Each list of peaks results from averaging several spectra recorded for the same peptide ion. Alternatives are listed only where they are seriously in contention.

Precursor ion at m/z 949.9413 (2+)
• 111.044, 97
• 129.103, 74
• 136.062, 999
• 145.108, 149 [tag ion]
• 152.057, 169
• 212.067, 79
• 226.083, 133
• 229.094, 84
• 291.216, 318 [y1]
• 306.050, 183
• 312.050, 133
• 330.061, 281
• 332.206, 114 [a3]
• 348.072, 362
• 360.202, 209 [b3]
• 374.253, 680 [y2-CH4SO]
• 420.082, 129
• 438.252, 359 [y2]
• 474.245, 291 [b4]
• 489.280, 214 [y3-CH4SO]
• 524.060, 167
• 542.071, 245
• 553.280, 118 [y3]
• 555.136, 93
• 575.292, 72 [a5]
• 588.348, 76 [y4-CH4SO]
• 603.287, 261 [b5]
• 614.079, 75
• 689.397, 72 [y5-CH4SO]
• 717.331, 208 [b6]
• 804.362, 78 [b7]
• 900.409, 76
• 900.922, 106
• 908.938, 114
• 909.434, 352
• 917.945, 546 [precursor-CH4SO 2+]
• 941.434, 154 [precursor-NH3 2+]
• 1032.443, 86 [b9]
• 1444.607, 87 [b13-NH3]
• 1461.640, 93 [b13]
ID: [+144.1021]-SGANENSNNNTVDM[+15.9949]K[+144.1021]
Reliability: 0.99
Modified residues: an iTRAQ 4-plex tag on the N-terminus, oxidation on M14 and an iTRAQ 4-plex tag on K15
Explained intensity: 51%

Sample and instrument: Sample: Plasmodium falciparum. The spectra were recorded with HCD fragmentation.